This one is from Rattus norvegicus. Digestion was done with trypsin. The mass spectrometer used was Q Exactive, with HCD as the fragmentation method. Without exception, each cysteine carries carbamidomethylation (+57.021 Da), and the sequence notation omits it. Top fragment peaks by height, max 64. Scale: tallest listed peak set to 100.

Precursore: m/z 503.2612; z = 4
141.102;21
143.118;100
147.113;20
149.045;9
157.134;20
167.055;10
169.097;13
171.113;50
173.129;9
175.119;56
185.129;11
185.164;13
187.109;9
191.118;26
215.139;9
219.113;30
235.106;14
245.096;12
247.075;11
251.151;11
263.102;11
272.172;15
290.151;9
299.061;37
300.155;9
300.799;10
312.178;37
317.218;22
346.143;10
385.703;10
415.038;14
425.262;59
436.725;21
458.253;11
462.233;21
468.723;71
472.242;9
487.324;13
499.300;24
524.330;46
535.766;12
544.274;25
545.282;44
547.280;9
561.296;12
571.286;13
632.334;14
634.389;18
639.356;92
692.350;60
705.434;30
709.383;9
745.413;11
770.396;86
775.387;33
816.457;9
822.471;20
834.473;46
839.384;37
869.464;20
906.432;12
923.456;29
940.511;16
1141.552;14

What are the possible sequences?
KIHSQEEAFAVMDVLHR - 0.99

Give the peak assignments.
639.36 -> y5, 770.40 -> y6, 425.26 -> y3, 175.12 -> y1, 524.33 -> y4, 312.18 -> y2, 923.46 -> b8, 462.23 -> b8++, 869.46 -> y7, 940.51 -> y8, 1141.55 -> b10, 571.29 -> b10++, 906.43 -> b8-NH3, 535.77 -> b9++, 346.14 -> int VMD, 385.70 -> y6++, 290.15 -> int AFA
Probable co-eluting peptide: APM(+15.99)FSWPR (2+, m/z 504.24): 169.10 -> b2, 272.17 -> y2, 458.25 -> y3, 545.28 -> y4, 692.35 -> y5, 839.38 -> y6